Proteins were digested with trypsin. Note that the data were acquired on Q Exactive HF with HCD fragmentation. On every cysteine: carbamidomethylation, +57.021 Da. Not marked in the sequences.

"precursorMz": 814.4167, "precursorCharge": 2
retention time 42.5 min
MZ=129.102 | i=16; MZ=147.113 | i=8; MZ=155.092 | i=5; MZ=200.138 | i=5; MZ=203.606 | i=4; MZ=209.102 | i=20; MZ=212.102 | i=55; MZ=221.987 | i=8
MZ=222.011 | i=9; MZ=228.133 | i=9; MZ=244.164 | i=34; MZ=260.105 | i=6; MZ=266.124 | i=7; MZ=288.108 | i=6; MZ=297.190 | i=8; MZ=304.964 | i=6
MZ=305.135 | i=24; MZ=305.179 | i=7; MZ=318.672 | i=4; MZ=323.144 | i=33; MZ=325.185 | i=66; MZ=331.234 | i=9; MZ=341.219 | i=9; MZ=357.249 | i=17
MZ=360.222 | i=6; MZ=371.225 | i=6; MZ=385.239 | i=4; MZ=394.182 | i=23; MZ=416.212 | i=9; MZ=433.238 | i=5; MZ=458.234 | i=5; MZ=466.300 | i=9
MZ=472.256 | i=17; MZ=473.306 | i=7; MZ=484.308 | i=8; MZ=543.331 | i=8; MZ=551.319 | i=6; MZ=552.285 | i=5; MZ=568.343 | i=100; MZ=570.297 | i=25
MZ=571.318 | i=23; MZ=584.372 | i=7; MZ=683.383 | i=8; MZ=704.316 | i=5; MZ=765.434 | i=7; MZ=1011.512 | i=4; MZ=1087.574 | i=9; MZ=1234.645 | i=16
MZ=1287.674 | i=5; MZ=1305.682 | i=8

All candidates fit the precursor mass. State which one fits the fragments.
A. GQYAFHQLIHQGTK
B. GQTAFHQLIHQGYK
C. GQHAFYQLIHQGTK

GQHAFYQLIHQGTK, option C.

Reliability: 0.99
Assignments:
m/z 129.102: y1-18
m/z 147.113: y1
m/z 305.135: b3-18
m/z 305.179: y3
m/z 323.144: b3
m/z 394.182: b4
m/z 416.212: y4-17
m/z 433.238: y4
m/z 552.285: y5-18
m/z 570.297: y5
m/z 683.383: y6
m/z 704.316: b6
m/z 1087.574: y9
m/z 1234.645: y10
m/z 1287.674: y11-18
m/z 1305.682: y11